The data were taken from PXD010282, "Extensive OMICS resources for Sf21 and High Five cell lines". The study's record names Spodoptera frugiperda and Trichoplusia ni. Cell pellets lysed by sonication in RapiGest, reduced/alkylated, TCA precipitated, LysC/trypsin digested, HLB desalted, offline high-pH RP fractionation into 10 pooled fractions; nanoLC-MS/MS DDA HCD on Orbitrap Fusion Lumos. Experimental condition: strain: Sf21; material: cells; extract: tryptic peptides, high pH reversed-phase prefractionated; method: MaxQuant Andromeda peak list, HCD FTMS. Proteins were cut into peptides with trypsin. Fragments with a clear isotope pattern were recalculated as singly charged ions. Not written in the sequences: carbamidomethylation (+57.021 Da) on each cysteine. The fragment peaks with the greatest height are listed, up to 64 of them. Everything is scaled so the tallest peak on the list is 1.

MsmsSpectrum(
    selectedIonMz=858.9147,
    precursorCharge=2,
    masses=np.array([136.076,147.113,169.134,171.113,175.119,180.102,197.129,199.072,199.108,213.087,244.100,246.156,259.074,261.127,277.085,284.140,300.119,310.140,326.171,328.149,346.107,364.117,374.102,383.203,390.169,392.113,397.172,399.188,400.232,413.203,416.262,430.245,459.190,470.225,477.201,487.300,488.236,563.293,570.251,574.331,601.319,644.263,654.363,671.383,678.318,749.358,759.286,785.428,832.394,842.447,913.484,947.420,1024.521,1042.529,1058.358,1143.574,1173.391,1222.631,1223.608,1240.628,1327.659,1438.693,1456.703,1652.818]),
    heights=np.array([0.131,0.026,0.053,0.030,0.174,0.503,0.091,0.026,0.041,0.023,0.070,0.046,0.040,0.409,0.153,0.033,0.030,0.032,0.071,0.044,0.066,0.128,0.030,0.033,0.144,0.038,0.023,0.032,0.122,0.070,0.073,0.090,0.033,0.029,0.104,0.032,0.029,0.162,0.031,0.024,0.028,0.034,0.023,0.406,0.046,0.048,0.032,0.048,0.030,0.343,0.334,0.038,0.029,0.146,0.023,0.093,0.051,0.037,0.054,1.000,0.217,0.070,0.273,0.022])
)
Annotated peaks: internal-GL (171.113), y1 (175.119), b2-CH4SO (197.129), internal-PT (199.108), y2 (246.156), internal-M[Oxidation]E-H2O (259.074), b2 (261.127), internal-M[Oxidation]E (277.085), internal-PTE-H2O (310.140), b3-CH4SO (326.171), internal-PTE (328.149), internal-M[Oxidation]ES-H2O (346.107), internal-M[Oxidation]ES (364.117), b3 (390.169), internal-PTEA (399.188), b4-CH4SO (413.203), y4 (416.262), b4-H2O (459.190), b4 (477.201), y5 (487.300), internal-PTEAGN (570.251), y6 (574.331), y7-NH3 (654.363), y7 (671.383), y8 (785.428), y9 (842.447), y10 (913.484), y11-H2O (1024.521), y11 (1042.529), y12 (1143.574), y13-NH3 (1223.608), y13 (1240.628), y14 (1327.659), y15-H2O (1438.693), y15 (1456.703)
Best match: IM[Oxidation]ESPTEAGNPSAGLAR
Confidence: 99%
Modified residues: oxidation on M2
Calculated monoisotopic mass: 1715.8148 Da
Mass error: -0.0 ppm
Intensity explained: 73%
Backbone bonds with an ion: 14 of 16
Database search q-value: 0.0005
Measured neutral mass: 1715.815 Da
Order taken from the database: I1-M2, G14-L15